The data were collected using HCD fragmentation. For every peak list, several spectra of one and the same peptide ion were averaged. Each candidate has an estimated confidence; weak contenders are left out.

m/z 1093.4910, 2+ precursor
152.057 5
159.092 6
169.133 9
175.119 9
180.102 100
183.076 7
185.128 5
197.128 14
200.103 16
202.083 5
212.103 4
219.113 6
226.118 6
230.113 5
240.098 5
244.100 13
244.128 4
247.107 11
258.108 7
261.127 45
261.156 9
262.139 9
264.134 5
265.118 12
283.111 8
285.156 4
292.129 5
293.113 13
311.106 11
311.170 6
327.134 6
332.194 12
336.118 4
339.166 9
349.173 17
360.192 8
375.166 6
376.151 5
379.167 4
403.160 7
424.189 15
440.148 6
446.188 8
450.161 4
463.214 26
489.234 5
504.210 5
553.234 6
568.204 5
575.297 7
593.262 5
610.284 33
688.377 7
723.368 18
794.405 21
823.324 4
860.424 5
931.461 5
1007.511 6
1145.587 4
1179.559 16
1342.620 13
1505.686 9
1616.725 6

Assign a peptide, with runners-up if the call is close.
LM[+15.9949]YEQYYGDNVALFNSDK
Estimated confidence: 0.99
Runners-up: -

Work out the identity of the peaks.
197.128 = b2-64, 244.128 = y2-18, 261.127 = b2, 262.139 = y2, 285.156 = int NVA, 332.194 = int ALF, 336.118 = int YGD, 349.173 = y3, 360.192 = b3-64, 424.189 = b3, 440.148 = int M[+15.9949]YE, 446.188 = y4-17, 450.161 = int YGDN, 463.214 = y4, 489.234 = b4-64, 553.234 = b4, 568.204 = int M[+15.9949]YEQ, 593.262 = y5-17, 610.284 = y5, 723.368 = y6, 794.405 = y7, 1007.511 = y9, 1179.559 = y11, 1342.620 = y12, 1505.686 = y13, 1616.725 = y14-17